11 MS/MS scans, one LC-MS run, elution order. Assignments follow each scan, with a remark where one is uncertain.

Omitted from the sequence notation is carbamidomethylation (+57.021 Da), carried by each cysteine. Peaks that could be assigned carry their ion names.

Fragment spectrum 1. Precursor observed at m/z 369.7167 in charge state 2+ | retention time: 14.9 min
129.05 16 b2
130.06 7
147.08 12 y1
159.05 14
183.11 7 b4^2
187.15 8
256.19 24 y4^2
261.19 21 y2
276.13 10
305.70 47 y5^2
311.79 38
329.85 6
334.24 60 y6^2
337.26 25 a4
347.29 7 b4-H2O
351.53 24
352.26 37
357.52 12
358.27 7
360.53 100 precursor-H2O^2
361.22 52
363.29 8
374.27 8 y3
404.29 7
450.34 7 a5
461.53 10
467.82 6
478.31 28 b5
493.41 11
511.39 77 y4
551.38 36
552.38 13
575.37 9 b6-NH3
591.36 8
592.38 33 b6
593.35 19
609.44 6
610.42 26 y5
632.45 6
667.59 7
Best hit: AGVHLNK (prob. 0.99)
Precursor mass error: +0.6 ppm
Backbone bonds with an ion: 6 of 6

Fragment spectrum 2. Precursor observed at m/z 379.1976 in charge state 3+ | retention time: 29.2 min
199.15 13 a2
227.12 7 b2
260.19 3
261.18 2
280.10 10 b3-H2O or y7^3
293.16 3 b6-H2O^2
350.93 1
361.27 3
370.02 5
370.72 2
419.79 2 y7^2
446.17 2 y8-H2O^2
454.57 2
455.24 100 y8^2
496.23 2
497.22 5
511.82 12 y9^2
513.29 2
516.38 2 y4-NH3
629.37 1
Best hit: LIASSMDDRK (prob. 0.90)
Precursor mass error: +0.6 ppm
Backbone bonds with an ion: 3 of 9

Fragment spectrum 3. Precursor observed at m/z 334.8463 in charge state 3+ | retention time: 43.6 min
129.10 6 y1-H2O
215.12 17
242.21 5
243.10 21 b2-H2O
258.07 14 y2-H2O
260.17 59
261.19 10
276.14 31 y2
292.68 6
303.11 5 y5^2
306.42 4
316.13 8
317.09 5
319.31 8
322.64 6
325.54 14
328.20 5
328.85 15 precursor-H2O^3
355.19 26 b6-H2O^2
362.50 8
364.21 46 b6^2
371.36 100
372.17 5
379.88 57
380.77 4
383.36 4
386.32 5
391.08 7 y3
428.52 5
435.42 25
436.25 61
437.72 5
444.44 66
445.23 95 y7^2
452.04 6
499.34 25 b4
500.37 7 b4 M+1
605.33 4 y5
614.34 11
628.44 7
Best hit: LFHTLDEK (prob. 0.99)
Precursor mass error: -1.1 ppm
Backbone bonds with an ion: 5 of 7

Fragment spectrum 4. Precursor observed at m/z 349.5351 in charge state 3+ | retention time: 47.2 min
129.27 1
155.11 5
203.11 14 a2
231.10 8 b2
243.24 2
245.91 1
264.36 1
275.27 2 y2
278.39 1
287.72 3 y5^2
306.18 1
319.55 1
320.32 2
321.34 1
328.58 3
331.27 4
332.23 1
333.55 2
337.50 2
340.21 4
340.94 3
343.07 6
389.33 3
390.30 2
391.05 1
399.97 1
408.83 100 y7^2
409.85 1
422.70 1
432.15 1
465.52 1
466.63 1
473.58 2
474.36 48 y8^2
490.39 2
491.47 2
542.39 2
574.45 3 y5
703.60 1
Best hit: VMLEGLEKK (prob. 0.99)
Precursor mass error: -0.7 ppm
Backbone bonds with an ion: 4 of 8

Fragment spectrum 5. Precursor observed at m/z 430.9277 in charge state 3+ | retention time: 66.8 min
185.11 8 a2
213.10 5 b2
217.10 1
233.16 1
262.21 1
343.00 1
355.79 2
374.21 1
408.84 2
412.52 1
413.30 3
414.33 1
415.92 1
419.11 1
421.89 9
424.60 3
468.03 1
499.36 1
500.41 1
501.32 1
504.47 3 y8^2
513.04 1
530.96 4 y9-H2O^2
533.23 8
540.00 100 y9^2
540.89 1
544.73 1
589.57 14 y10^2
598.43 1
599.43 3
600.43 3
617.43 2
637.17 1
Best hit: LVANLVHHFLK (prob. 0.90)
Precursor mass error: +0.3 ppm
Backbone bonds with an ion: 3 of 10

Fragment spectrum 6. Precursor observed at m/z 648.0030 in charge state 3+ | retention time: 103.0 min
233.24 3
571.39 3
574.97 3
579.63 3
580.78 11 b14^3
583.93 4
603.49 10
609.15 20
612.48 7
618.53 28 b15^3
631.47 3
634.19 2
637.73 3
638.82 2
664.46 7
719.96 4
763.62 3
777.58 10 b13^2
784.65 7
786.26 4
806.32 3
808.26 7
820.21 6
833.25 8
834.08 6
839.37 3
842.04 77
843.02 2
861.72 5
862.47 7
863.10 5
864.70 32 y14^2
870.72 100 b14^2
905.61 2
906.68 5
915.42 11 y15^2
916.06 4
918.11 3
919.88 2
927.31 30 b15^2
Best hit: ITLGFKEDQYKETWLA (prob. 0.90)
Precursor mass error: -0.6 ppm
Backbone bonds with an ion: 5 of 15

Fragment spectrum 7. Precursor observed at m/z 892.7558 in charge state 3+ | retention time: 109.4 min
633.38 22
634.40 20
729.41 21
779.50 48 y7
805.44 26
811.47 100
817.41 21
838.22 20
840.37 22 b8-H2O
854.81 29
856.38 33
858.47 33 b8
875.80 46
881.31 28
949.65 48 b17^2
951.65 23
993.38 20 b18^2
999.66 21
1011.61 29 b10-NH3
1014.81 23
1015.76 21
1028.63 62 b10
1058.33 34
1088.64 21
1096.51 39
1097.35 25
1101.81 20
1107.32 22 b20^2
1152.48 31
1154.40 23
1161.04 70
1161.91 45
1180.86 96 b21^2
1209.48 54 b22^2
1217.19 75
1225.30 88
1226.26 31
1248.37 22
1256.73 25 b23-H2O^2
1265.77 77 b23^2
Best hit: QQLNSTADAVQEQDQQLSNNFGLQ (prob. 0.60); or something unlisted (prob. 0.40)

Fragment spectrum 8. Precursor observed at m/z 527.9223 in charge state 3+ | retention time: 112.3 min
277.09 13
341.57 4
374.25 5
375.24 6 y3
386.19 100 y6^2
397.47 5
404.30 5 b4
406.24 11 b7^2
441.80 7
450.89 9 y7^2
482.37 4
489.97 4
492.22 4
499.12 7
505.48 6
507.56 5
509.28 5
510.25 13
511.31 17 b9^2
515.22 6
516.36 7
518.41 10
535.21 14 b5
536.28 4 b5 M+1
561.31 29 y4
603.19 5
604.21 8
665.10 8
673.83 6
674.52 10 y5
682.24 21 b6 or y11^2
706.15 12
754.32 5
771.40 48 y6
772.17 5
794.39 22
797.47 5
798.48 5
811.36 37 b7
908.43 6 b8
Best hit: FANAMFEPLWNNK (prob. 0.99)
Precursor mass error: +0.3 ppm
Backbone bonds with an ion: 7 of 12

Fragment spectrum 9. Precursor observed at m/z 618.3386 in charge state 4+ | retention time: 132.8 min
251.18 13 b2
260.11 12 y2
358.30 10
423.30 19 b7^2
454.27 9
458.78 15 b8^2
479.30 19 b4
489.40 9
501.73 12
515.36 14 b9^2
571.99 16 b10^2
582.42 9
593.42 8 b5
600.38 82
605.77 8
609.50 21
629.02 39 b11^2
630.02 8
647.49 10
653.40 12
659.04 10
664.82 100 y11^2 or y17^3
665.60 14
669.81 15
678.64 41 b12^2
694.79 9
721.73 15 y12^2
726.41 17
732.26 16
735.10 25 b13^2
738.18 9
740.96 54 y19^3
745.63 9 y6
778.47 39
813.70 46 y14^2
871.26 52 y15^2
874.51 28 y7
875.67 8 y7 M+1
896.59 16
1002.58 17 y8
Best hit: HILDNHDALLNVIKEELNEIK (prob. 0.99)
Precursor mass error: +1.0 ppm
Backbone bonds with an ion: 14 of 20

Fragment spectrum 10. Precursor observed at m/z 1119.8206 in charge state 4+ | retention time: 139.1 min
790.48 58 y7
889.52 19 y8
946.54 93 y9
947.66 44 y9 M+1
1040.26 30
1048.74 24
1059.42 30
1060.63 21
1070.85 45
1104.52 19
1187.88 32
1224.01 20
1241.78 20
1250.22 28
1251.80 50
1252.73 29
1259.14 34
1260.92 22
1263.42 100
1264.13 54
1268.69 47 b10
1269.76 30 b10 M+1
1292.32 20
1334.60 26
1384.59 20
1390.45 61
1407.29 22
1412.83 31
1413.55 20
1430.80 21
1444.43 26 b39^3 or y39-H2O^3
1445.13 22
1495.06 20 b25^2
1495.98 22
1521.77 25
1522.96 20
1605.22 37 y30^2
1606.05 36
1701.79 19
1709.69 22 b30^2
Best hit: QLVDIERDWIPEGEGQSLYIRPFVFATEGALGVGASHQYK (prob. 0.45); or QLVDLERDWIPEGEGQSLYIRPFVFATEGALGVGASHQYK (prob. 0.45)
I/L variants: identical fragment masses.

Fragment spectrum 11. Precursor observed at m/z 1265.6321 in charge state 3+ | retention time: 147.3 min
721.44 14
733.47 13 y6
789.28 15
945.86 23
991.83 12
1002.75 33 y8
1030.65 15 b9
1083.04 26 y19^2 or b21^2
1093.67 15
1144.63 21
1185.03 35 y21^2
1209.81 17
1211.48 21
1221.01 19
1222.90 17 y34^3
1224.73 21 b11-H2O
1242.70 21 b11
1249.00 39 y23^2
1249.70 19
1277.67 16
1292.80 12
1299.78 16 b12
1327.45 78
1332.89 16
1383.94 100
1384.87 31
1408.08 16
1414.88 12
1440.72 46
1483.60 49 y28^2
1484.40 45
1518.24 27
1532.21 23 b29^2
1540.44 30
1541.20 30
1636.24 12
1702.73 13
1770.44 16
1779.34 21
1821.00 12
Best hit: EKDDNDLSILVGGAGFTGVEFLGELTDRIPELCSK (prob. 0.90)
Precursor mass error: +0.6 ppm
Backbone bonds with an ion: 8 of 34

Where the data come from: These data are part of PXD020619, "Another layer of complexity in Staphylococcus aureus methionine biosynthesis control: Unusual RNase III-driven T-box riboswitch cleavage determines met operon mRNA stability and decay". Sample species: Staphylococcus aureus subsp. aureus str. Newman. Protein digestion was performed with trypsin. Which fragmentation method? CID. MS2 resolution: low (0.5 m/z tolerance).